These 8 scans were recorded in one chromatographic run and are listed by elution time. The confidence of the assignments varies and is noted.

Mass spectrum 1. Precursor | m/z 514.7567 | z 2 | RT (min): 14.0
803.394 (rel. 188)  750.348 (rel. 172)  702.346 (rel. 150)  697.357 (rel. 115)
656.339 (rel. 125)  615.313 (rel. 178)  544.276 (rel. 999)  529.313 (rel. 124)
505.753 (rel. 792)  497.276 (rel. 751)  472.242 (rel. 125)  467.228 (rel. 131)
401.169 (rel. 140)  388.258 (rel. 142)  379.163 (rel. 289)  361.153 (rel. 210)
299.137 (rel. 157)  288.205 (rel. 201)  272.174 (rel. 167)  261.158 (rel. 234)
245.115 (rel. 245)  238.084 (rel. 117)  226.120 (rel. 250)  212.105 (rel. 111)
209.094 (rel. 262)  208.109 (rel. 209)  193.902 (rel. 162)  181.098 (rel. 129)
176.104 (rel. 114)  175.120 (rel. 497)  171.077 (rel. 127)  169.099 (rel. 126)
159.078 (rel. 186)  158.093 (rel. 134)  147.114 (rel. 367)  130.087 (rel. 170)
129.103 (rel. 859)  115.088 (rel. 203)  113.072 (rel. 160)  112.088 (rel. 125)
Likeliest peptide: QPTSAPGQ[Deamidated]NK (80%) or QPTSAPGQN[Deamidated]K (20%)
These differ only in where the modification sits.
Assigned peaks, assuming the first:
| m/z | ion |
|---|---|
| 544.276 | y5 |
| 129.103 | y1-H2O |
| 505.753 | prec-H2O^2+ |
| 147.114 | y1 |
| 209.094 | b2-NH3 |
| 226.120 | b2 |
| 261.158 | y2 |
| 208.109 | b2-H2O |
| 803.394 | y8 |
| 159.078 | SA internal |
| 615.313 | y6 |
| 750.348 | b8-H2O |
| 130.087 | y1-NH3 |
| 702.346 | y7 |
| 467.228 | b5-H2O |
| 169.099 | AP internal |

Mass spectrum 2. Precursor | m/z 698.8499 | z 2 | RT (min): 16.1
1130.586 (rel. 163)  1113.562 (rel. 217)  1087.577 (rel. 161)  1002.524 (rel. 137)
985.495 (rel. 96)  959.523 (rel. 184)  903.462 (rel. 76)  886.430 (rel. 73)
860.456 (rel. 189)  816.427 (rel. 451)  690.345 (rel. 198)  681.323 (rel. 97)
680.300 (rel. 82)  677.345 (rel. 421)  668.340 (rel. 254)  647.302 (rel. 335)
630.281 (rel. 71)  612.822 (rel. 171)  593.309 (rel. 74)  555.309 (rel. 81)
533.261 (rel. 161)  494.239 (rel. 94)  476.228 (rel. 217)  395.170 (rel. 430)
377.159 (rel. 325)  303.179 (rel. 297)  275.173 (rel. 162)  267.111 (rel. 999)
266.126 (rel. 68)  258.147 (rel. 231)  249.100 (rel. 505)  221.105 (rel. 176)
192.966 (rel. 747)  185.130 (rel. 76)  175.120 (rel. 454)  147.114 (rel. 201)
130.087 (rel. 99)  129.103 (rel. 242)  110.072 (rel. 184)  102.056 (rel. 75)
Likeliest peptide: EHQVVRN[Deamidated]EEQK (98%)
Chemical formula: C57H93N19O22 | Precursor mass error: +7.9 ppm | Order not fixed by the main ion series: E1-H2, R6-N7
Assigned peaks:
| m/z | ion |
|---|---|
| 267.111 | b2 |
| 249.100 | b2-H2O |
| 395.170 | b3 |
| 377.159 | b3-H2O |
| 129.103 | y1-H2O |
| 258.147 | y2-NH3 |
| 1113.562 | y9-NH3 |
| 476.228 | b4-H2O |
| 147.114 | y1 |
| 110.072 | immonium H |
| 1130.586 | y9 |
| 275.173 | y2 |
| 533.261 | y4 |
| 1002.524 | y8 |
| 130.087 | y1-NH3 |
| 985.495 | y8-NH3 |
| 494.239 | b4 |
| 903.462 | y7 |
| 102.056 | a1 |
| 593.309 | b5 |
| 886.430 | y7-NH3 |
| 630.281 | y5-H2O |
| 266.126 | HQ internal |

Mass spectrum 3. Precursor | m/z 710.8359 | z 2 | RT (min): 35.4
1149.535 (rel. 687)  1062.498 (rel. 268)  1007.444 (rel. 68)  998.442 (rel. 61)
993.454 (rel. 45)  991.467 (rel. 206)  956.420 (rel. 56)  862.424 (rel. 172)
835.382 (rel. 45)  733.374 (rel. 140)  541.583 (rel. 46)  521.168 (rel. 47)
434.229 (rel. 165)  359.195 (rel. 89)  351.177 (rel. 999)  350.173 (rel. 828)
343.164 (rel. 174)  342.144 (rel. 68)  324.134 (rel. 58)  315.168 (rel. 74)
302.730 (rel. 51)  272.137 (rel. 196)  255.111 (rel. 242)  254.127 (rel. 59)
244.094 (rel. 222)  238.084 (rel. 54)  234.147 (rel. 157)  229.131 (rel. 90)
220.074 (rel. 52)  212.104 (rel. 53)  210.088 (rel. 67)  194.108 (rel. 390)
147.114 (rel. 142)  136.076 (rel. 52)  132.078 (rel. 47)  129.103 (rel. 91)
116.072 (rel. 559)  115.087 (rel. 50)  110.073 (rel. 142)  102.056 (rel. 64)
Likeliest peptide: NR[Deamidated]SAEEGELAESK (95%)
Chemical formula: C56H93N17O26 | Precursor mass error: +6.7 ppm | Order not fixed by the main ion series: N1-R2, G7-L9, A10-E11
Assigned peaks:
| m/z | ion |
|---|---|
| 1149.535 | y11 |
| 1062.498 | y10 |
| 255.111 | b2-NH3 |
| 991.467 | y9 |
| 272.137 | b2 |
| 862.424 | y8 |
| 434.229 | y4 |
| 234.147 | y2 |
| 147.114 | y1 |
| 733.374 | y7 |
| 129.103 | y1-H2O |
| 342.144 | b3-NH3 |
| 102.056 | immonium E |
| 254.127 | b2-H2O |

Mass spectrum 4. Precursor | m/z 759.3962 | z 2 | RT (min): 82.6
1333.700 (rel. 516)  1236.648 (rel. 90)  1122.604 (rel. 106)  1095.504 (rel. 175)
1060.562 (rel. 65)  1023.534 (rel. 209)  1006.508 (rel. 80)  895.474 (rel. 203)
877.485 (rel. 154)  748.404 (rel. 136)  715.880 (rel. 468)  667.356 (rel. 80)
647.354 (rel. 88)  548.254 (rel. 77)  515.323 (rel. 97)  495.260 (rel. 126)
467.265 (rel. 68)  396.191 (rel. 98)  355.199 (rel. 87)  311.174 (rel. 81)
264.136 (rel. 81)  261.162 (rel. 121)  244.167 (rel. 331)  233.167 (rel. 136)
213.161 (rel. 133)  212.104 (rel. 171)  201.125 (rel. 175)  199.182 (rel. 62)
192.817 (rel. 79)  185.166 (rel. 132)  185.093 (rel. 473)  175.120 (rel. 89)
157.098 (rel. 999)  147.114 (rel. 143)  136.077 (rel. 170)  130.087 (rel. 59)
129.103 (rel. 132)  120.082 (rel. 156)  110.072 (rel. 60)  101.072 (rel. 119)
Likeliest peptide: SPPNVQFTFQQPK (99%)
Chemical formula: C70H104N18O20 | Precursor mass error: +6.9 ppm | Order not fixed by the main ion series: F9-Q11
Assigned peaks:
| m/z | ion |
|---|---|
| 157.098 | a2 |
| 1333.700 | y11 |
| 185.093 | b2 |
| 715.880 | y12^2+ |
| 244.167 | y2 |
| 1023.534 | y8 |
| 895.474 | y7 |
| 212.104 | PN internal |
| 120.082 | immonium F |
| 147.114 | y1 |
| 748.404 | y6 |
| 129.103 | y1-H2O |
| 495.260 | b5 |
| 101.072 | immonium Q |
| 1122.604 | y9 |
| 396.191 | b4 |
| 1236.648 | y10 |
| 647.354 | y5 |
| 355.199 | y3-NH3 |
| 264.136 | b3-H2O |
| 311.174 | PNV internal |
| 667.356 | y11^2+ |
| 1006.508 | y8-NH3 |
| 467.265 | a5 |
| 130.087 | y1-NH3 |

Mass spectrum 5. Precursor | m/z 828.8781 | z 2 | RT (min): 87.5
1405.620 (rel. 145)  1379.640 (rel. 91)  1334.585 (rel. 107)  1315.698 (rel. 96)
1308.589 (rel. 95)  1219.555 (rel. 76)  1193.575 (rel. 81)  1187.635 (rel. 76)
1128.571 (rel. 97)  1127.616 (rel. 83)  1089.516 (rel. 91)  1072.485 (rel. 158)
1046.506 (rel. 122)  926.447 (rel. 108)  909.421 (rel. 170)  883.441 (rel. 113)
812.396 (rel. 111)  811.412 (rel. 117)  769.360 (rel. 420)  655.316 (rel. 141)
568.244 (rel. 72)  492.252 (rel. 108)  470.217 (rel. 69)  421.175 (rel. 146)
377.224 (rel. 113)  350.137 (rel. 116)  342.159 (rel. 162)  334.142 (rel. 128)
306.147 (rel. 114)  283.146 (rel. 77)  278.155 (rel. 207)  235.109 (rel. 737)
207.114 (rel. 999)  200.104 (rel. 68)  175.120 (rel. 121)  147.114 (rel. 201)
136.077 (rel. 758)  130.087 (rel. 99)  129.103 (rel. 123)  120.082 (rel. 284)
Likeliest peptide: AYADFYR[Deamidated]NYDVMK (75%) or AYADFYRN[Deamidated]YDVMK (25%)
These differ only in where the modification sits.
Assigned peaks, assuming the first:
| m/z | ion |
|---|---|
| 207.114 | a2 |
| 136.077 | immonium Y |
| 235.109 | b2 |
| 769.360 | y6 |
| 120.082 | immonium F |
| 278.155 | y2 |
| 147.114 | y1 |
| 909.421 | y7-NH3 |
| 1072.485 | y8-NH3 |
| 421.175 | b4 |
| 1405.620 | y11-NH3 |
| 655.316 | y5 |
| 334.142 | ADF internal |
| 129.103 | y1-H2O |
| 350.137 | YAD internal |
| 306.147 | b3 |
| 377.224 | y3 |
| 492.252 | y4 |
| 926.447 | y7 |
| 1334.585 | y10-NH3 |
| 130.087 | y1-NH3 |
| 1089.516 | y8 |
| 1219.555 | y9-NH3 |
| 568.244 | b5 |

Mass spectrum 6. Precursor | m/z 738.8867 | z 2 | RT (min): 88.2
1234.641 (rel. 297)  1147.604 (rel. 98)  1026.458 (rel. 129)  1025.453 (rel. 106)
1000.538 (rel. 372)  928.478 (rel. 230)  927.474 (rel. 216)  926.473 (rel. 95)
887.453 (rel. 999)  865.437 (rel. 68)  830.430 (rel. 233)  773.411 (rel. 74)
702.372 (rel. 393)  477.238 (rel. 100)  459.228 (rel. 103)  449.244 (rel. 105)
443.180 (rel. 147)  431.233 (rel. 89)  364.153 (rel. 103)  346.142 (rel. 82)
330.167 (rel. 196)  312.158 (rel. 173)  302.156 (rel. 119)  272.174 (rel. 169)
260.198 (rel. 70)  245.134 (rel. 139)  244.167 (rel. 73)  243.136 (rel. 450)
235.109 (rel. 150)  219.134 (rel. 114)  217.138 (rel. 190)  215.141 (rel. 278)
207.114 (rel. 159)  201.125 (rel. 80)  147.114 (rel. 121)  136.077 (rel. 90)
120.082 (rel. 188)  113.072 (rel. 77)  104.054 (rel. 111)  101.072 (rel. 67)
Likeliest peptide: IQ[Deamidated]SFLGGAPTEDLK (99%)
Chemical formula: C66H105N15O23 | Precursor mass error: +5.5 ppm | Order not fixed by the main ion series: I1-Q2, P9-D12
Assigned peaks:
| m/z | ion |
|---|---|
| 887.453 | y9 |
| 243.136 | b2 |
| 702.372 | y6 |
| 1000.538 | y10 |
| 1234.641 | y12 |
| 215.141 | a2 |
| 830.430 | y8 |
| 330.167 | b3 |
| 120.082 | immonium F |
| 312.158 | b3-H2O |
| 207.114 | SF-CO internal |
| 235.109 | SF internal |
| 443.180 | PTED internal |
| 147.114 | y1 |
| 449.244 | a4 |
| 364.153 | Q[Deamidated]SF internal |
| 459.228 | b4-H2O |
| 477.238 | b4 |
| 1147.604 | y11 |
| 346.142 | Q[Deamidated]SF-H2O internal |
| 773.411 | y7 |
| 260.198 | y2 |

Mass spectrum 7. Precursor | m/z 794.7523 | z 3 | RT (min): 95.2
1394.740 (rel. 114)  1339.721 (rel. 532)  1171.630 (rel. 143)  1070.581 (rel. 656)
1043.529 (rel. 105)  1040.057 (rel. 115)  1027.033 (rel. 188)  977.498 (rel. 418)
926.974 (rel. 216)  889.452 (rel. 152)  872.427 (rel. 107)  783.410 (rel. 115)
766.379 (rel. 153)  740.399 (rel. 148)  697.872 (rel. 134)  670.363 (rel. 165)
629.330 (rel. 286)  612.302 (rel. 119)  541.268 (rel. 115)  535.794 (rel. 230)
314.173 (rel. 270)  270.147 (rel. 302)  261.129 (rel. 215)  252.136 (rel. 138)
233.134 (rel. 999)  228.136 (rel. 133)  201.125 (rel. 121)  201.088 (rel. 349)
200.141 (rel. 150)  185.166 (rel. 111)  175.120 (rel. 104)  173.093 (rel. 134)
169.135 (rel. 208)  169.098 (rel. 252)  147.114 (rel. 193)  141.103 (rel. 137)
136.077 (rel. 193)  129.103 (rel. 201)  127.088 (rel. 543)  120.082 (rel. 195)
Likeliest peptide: [Carbamyl]-M[Oxidation]IPGGLSEAKPATPEIQEIVDK (55%)
Assigned peaks:
| m/z | ion |
|---|---|
| 1070.581 | y9 |
| 1339.721 | y12 |
| 270.147 | PAT internal |
| 535.794 | y9^2+ |
| 129.103 | y1-H2O |
| 147.114 | y1 |
| 670.363 | y12^2+ |
| 1171.630 | y10 |
| 252.136 | PAT-H2O internal |
| 228.136 | GGL internal |
| 1040.057 | y20^2+ |
| 541.268 | PGGLSE internal |
| 1043.529 | b10 |

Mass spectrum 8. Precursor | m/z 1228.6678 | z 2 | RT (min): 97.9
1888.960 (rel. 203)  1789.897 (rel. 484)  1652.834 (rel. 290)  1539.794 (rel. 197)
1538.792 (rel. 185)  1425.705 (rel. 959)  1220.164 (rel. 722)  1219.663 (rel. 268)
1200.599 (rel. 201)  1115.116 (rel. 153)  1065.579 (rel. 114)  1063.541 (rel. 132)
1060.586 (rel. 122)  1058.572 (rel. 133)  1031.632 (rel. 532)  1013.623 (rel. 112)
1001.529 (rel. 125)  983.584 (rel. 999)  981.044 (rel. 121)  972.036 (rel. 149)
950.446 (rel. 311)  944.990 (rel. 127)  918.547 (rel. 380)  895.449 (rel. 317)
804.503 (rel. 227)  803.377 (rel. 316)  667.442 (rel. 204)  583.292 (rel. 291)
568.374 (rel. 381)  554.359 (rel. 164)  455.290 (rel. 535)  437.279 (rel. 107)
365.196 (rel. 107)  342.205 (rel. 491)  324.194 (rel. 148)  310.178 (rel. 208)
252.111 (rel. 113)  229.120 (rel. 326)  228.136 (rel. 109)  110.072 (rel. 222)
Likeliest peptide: EVLLLVHNLPQHLFGYSWYK (99%)
Chemical formula: C120H174N28O28 | Precursor mass error: +6.4 ppm | Order not fixed by the main ion series: E1-V2, P10-Q11, G15-Y16, Y19-K20
Assigned peaks:
| m/z | ion |
|---|---|
| 1425.705 | y11 |
| 1220.164 | prec-NH3^2+ |
| 455.290 | b4 |
| 1031.632 | b9 |
| 342.205 | b3 |
| 1789.897 | y14 |
| 568.374 | b5 |
| 918.547 | b8 |
| 229.120 | b2 |
| 895.449 | y14^2+ |
| 803.377 | y6 |
| 950.446 | y7 |
| 583.292 | y4 |
| 1652.834 | y13 |
| 1219.663 | prec-H2O^2+ |
| 804.503 | b7 |
| 110.072 | immonium H |
| 310.178 | y2 |
| 667.442 | b6 |
| 1888.960 | y15 |
| 1200.599 | y9 |
| 1539.794 | y12 isotope |
| 1538.792 | y12 |
| 972.036 | b17-H2O^2+ |
| 324.194 | b3-H2O |
| 1063.541 | y8 |
| 944.990 | y15^2+ |
| 1001.529 | y16^2+ |
| 981.044 | b17^2+ |
| 1065.579 | b18-NH3^2+ |
| 252.111 | HN internal |
| 1013.623 | b9-H2O |
| 228.136 | NL internal |
| 437.279 | b4-H2O |
| 365.196 | HNL internal |

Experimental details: Source species: Homo sapiens. Sample details: material: saliva; clinical group: healthy; fraction: 4. Cleavage enzyme: trypsin. Fragmentation by HCD.